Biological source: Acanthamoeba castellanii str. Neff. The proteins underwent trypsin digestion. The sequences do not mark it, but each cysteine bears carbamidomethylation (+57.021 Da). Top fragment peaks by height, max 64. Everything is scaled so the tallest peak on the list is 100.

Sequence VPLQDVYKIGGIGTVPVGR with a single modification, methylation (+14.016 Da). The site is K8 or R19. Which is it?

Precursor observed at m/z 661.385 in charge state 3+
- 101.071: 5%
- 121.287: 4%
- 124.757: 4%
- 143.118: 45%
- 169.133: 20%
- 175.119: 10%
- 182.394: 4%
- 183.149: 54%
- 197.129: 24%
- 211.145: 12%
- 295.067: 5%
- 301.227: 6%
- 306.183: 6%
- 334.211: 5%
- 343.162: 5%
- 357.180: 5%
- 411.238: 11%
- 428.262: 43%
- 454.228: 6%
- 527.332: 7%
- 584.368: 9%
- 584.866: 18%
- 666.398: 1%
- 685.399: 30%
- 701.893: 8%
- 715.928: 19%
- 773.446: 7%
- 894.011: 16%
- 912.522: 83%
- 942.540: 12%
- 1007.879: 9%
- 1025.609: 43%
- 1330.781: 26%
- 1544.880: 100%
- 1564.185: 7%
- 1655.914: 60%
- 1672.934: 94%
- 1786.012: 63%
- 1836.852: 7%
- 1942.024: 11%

The modified residue is K8: VPLQDVYK[+14.0157]IGGIGTVPVGR. The fragment evidence, y4 at 428.262, y10 at 912.522 and y11 at 1025.609, agrees with K8 but not with R19.

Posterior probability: 0.85
Assignments: Q immonium (101.07), a2 (169.13), y1 (175.12), int. PL-CO (183.15), b2 (197.13), int. PL (211.15), y6-NH3++ (306.18), int. QDV (343.16), y4-NH3 (411.24), y4 (428.26), int. PLQD (454.23), y5 (527.33), y12++ (584.37), y7 (685.40), y10 (912.52), y11 (1025.61), y13 (1330.78), y15 (1544.88), y16-NH3 (1655.91), y16 (1672.93), y17 (1786.01)